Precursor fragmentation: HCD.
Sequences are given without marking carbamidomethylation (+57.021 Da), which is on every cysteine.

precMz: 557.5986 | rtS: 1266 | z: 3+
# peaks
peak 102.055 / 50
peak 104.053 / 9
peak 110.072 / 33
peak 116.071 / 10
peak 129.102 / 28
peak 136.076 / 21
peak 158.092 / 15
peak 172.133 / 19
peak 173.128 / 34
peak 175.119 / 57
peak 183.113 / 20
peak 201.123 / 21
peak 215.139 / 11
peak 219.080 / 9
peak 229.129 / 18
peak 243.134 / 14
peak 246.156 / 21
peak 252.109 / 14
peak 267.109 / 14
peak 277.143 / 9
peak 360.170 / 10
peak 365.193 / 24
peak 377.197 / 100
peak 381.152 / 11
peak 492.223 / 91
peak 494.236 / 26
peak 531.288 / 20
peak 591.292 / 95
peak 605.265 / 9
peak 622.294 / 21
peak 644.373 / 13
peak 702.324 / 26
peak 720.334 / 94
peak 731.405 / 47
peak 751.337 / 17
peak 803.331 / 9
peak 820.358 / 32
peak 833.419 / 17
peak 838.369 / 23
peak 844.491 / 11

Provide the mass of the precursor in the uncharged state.
Applying (m/z − 1.00728) × 3 yields 1669.774 Da.

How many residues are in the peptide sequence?
Residues: 14.

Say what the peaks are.
175.119 -> y1 +R, 246.156 -> y2 +A, 377.197 -> y3 +M, 492.223 -> y4 +D, 591.292 -> y5 +V, 720.334 -> y6 +E, 833.419 -> y7 +L, 365.193 -> b3 +LNH, 494.236 -> b4 +E, 622.294 -> b5 +Q, 751.337 -> b6 +E, 838.369 -> b7 +S, 158.092 -> y1-NH3, 229.129 -> y2-NH3, 360.170 -> y3-NH3, 702.324 -> y6-H2O, 605.265 -> b5-NH3, 820.358 -> b7-H2O, 173.128 -> internal SL-CO, 183.113 -> internal SL-H2O, 201.123 -> internal SL, 215.139 -> internal LE-CO, 243.134 -> internal LE, 252.109 -> internal NH, 267.109 -> internal HE, 381.152 -> internal NHE, 102.055 -> Imm-E, 104.053 -> Imm-M, 110.072 -> Imm-H

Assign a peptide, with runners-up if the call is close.
LNHEQESLEVDMAR
Estimated confidence: 0.99
Other candidates: none

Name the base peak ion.
The peak at m/z 377.197 is y3: the last 3 residues (MAR), charge 1+.

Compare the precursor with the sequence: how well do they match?
Using the theoretical m/z of 557.5983, one obtains an error of +0.6 ppm.

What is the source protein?
Calsyntenin-1 (CLSTN1, O94985), residues 729 to 742.